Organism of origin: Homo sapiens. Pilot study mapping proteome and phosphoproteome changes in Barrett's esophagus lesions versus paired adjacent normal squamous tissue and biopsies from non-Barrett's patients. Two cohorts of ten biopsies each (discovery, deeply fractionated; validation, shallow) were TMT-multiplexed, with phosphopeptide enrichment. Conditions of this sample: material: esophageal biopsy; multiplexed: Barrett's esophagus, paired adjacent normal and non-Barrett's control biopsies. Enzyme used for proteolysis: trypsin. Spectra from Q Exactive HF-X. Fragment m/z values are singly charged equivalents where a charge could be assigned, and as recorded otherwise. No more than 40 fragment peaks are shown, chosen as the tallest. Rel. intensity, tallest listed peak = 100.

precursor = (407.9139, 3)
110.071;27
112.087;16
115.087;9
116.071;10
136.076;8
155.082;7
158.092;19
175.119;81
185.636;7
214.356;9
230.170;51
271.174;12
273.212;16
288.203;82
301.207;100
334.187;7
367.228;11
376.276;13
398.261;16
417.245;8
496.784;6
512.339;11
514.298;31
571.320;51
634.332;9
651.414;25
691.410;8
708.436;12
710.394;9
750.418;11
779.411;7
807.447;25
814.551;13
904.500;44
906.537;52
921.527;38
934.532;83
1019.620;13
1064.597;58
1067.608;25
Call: (+229.16)-APPRGPELR (99%)
Modified residues: a TMT 6/10/11-plex tag on the N-terminus; Elemental formula: C51[13C]4H93N16[15N]O14; Cleavages seen: 7 of 8; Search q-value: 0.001; Protein match: Neurobeachin-like protein 2 (NBEAL2, Q6ZNJ1); Location: 266-274; Residues the ladder does not order: P3-R4
Explained peaks: immonium R-NH3 (112.087) | int(GP) (155.082) | y1-NH3 (158.092) | y1 (175.119) | whole tag (230.170) | y2-NH3 (271.174) | a1 (273.212) | y2 (288.203) | b1 (301.207) | b2 (398.261) | y3 (417.245) | y4 (514.298) | y5 (571.320) | int(PPRGPE) (634.332) | b4 (651.414) | b5-NH3 (691.410) | b5 (708.436) | y6-NH3 (710.394) | y7-NH3 (807.447) | y8-NH3 (904.500) | a7 (906.537) | y8 (921.527) | b7 (934.532)